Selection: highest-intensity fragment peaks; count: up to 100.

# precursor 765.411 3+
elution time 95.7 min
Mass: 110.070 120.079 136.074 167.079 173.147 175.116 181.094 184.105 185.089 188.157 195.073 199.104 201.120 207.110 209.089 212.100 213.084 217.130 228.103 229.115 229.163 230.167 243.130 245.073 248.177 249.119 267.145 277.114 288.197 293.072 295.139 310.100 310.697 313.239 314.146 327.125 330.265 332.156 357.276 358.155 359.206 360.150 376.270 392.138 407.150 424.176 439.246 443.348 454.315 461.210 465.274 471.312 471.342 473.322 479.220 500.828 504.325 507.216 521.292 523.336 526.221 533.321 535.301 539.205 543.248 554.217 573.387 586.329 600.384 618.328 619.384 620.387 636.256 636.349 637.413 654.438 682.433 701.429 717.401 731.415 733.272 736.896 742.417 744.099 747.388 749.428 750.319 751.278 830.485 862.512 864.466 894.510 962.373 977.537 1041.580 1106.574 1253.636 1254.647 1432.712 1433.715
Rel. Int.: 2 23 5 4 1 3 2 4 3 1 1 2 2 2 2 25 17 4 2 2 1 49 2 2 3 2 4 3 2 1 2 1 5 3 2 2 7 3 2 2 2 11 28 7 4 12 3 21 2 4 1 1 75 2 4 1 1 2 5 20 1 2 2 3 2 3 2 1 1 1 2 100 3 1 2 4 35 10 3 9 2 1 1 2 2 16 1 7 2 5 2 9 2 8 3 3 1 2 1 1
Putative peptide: K[TMT6plex]IPNPDFFEDLEPFK[TMT6plex], secure
Modified residues: a TMT 6/10/11-plex tag on K1 and a TMT 6/10/11-plex tag on K15; Formula: C104[13C]8H166N20[15N]2O29; Monoisotopic mass: 2293.2400 Da; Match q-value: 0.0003; Source protein: Calnexin (Canx, P35564); Protein's organism: Mus musculus; Measured neutral mass: 2293.211 Da
Fragment assignments: y3 at 620.39 | b2 at 471.34 | cleaved tag at 230.17 | b4 at 682.43 | y1 at 376.27 | internal PN at 212.10 | F immonium at 120.08 | a2 at 443.35 | y2 at 523.34 | internal PD at 213.08 | y4 at 749.43 | internal PNPD at 424.18 | internal PDF at 360.15 | y4-H2O at 731.42 | b6 at 894.51 | y6 at 977.54 | internal FED at 392.14 | a1 at 330.27 | internal PDFFED at 751.28 | y3 2+ at 310.70 | y5 at 862.51 | b7 2+ at 521.29 | a4 at 654.44 | internal PN-CO at 184.11 | internal FF-CO at 267.15 | y7 at 1106.57 | internal DFFE at 539.21 | b7 at 1041.58 | internal FE at 277.11 | internal PD-CO at 185.09 | internal PDFFE at 636.26 | b6-NH3 2+ at 439.25 | internal NPD at 327.13 | internal DL-CO at 201.12 | internal FF at 295.14 | b2-NH3 at 454.32 | internal PDFF at 507.22 | internal EDL at 358.16 | y8 M+1 at 1254.65 | internal LE at 243.13 | internal FE-CO at 249.12 | internal DL at 229.12 | internal ED at 245.07 | y8 at 1253.64 | b10 M+1 at 1433.72 | b10 at 1432.71

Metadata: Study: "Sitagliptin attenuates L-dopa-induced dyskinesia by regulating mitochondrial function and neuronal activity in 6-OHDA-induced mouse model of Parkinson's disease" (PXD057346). Biological source: Mus musculus. Recorded for this sample: run type: fraction series; material: striatum; mixed conditions: vehicle + L-dopa and sitagliptin + L-dopa; fraction: fraction 01. Enzyme: trypsin. The measurements used Orbitrap Exploris 240 as the mass spectrometer and HCD for fragmentation.